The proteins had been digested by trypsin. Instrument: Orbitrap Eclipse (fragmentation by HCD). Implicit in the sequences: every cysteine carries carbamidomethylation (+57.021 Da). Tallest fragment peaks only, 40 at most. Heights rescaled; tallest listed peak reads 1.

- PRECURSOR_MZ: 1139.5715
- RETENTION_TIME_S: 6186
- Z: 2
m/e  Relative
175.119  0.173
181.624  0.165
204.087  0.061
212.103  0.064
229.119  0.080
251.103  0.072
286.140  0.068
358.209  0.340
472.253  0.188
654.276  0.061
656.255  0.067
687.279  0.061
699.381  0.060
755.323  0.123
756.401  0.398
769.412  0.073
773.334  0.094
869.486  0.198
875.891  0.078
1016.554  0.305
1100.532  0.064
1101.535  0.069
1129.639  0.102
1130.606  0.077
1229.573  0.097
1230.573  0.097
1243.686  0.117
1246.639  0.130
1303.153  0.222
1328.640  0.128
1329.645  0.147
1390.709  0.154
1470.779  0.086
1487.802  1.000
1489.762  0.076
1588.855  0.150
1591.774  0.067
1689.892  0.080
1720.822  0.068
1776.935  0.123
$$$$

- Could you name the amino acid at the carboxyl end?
  Lysine [K].

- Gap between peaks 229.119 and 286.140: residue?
  They sit 57.021 apart, and that matches glycine (G) (residue mass 57.021).

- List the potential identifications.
  1. VEGSESTTPFNLFIGNLNPNK - 99%

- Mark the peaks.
  358.209 [y3], 472.253 [y4], 699.381 [y6], 756.401 [y7], 869.486 [y8], 1016.554 [y9], 1129.639 [y10], 1243.686 [y11], 1487.802 [y13], 1588.855 [y14], 1689.892 [y15], 1776.935 [y16], 229.119 [b2], 286.140 [b3], 1470.779 [y13-NH3], 773.334 [b8-H2O], 212.103 [int. NP]